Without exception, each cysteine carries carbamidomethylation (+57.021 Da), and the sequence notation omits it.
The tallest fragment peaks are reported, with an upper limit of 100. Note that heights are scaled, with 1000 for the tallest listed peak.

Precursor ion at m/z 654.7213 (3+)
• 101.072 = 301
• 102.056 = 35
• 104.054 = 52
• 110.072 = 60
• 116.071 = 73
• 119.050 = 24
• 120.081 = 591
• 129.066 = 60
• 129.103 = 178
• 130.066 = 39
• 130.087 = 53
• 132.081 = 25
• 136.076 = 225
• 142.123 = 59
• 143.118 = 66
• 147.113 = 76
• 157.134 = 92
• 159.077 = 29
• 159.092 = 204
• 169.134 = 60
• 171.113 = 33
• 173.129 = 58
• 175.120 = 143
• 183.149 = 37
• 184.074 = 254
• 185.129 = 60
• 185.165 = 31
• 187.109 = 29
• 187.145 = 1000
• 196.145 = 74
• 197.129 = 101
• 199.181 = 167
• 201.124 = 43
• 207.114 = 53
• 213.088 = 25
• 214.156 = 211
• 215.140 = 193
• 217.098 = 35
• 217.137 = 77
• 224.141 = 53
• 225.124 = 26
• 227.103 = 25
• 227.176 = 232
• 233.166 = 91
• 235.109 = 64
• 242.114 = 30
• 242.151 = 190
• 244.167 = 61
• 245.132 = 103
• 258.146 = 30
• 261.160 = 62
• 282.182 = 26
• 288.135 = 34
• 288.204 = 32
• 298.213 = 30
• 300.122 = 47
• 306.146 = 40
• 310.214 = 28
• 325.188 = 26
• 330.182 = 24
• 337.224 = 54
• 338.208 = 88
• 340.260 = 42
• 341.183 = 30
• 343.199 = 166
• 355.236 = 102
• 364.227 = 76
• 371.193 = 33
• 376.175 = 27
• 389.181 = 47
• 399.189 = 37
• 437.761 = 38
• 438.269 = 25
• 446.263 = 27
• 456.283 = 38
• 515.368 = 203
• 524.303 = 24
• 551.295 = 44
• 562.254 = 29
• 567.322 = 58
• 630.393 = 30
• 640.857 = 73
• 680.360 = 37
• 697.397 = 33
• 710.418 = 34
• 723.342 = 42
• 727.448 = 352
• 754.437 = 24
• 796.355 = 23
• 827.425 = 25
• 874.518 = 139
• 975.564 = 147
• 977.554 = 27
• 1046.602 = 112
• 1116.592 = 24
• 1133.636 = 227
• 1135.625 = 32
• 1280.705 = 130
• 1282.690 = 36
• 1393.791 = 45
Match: TIQILLFSATFPDKVLR
Confidence: 99%
Next best: none
Molecular formula: C93H152N22O24
Explained intensity: 64%
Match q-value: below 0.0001
Stretches of unproven order: T1-I2, K14-V15
Peak identities: 101.072 = imm. Q | 120.081 = imm. F | 159.077 = int(SA) | 175.120 = y1 | 187.145 = a2 | 197.129 = b2-H2O | 199.181 = int(IL-CO) | 207.114 = int(FS-CO) | 213.088 = int(PD) | 214.156 = int(IQ-CO) | 215.140 = b2 | 217.098 = int(FS-H2O) | 227.176 = int(IL) | 233.166 = int(LF-CO) | 235.109 = int(FS) | 242.151 = int(IQ) | 261.160 = int(LF) | 288.135 = int(FSA-H2O) | 288.204 = y2 | 306.146 = int(FSA) | 325.188 = b3-H2O | 340.260 = int(ILL) | 341.183 = int(PDK) | 343.199 = b3 | 355.236 = int(IQI) | 364.227 = y6++ | 437.761 = y7++ | 438.269 = b4-H2O | 456.283 = b4 | 515.368 = y4 | 567.322 = y10++ | 630.393 = y5 | 640.857 = y11++ | 697.397 = y12++ | 710.418 = y6-NH3 | 727.448 = y6 | 874.518 = y7 | 975.564 = y8 | 1046.602 = y9 | 1133.636 = y10 | 1280.705 = y11 | 1393.791 = y12

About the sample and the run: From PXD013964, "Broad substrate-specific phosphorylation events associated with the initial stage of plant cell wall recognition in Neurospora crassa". The sample is from Neurospora crassa. Mycelia lysed, reduced, alkylated, trypsin digested, C18 desalted; 200 µg peptides enriched for phosphopeptides by Fe3+-NTA IMAC; label-free LC-MS/MS on Q Exactive (HF) for global and phospho-proteome. The sample: strain: FGSC 2489; genotype: wild type; medium: Vogel's salts, pre-grown on 2% sucrose; treatment: D-xylose; dose: 2 mM; time: 2 minute. Proteins were cut into peptides with trypsin.